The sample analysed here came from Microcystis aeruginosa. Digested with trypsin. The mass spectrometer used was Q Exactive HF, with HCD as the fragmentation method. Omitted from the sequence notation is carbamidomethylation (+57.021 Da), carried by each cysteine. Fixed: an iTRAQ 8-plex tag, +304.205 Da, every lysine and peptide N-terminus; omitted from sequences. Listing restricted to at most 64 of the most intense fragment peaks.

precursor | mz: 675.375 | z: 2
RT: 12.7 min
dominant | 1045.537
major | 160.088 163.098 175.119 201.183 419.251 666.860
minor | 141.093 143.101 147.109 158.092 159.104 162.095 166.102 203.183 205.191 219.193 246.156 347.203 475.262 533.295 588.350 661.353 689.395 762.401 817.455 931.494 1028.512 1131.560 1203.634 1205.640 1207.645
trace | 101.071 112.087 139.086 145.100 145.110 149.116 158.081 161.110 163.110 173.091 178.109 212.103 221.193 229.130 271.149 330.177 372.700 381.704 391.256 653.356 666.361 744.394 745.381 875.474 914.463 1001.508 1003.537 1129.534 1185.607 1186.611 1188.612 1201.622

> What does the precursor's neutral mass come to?
The expression (m/z − 1.00728) × 2 evaluates to 1348.735 Da.

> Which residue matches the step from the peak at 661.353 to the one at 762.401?
The interval measures 101.048 and matches threonine (T), residue mass 101.048.

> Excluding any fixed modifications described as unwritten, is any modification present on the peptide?
No modification to report.

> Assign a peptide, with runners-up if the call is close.
NNQTLQTAR
Assignment confidence: 99%

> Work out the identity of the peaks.
175.119  y1
246.156  y2
347.203  y3
475.262  y4
588.350  y5
689.395  y6
817.455  y7
931.494  y8
419.251  b1
533.295  b2
661.353  b3
762.401  b4
875.474  b5
1003.537  b6
158.092  y1-NH3
229.130  y2-NH3
330.177  y3-NH3
914.463  y8-NH3
744.394  b4-H2O
745.381  b4-NH3
391.256  a1
666.361  parent-H2O^2+
666.860  parent-NH3^2+
101.071  imm(Q)
112.087  imm(R-NH3)

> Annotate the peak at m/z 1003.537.
That peak, m/z 1003.537, is b6: the first 6 residues (NNQTLQ), charge 1+.

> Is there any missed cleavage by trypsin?
Missed sites: 0.